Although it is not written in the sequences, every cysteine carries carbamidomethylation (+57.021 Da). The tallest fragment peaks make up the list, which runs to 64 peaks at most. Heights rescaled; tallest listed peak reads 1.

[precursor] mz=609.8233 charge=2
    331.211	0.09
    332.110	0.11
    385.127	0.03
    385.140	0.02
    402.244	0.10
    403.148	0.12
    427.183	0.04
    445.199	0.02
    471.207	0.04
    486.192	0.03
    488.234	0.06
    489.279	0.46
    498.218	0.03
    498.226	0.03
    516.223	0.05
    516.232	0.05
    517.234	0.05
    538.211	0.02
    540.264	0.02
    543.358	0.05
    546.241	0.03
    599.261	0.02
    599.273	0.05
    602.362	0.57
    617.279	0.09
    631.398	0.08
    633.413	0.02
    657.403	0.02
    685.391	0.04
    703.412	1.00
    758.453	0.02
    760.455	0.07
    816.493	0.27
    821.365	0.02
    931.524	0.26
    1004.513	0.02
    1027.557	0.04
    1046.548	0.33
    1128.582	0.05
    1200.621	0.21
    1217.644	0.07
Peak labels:
- 331.21: y3
- 402.24: y4
- 489.28: y5
- 602.36: y6
- 703.41: y7
- 816.49: y8
- 931.52: y9
- 1046.55: y10
- 403.15: b4
- 516.23: b5
- 617.28: b6
- 685.39: y7-H2O
- 385.14: b4-H2O
- 498.22: b5-H2O
- 599.26: b6-H2O
- 488.23: a5
- 332.11: TDD internal
Top candidate: ATDDLTLSAGVR [0.99]
Mods: none
Chemical formula: C50H87N15O20
Monoisotopic mass: 1217.6252 Da
Precursor error: +5.6 ppm
Order taken from the database: A1-T2, G10-R12

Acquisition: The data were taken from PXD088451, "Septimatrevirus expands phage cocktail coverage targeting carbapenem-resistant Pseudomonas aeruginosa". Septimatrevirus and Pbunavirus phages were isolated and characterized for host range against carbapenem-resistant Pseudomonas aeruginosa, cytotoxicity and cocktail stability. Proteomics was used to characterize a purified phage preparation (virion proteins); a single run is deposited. Protein cleavage by trypsin. Instrument = timsTOF HT.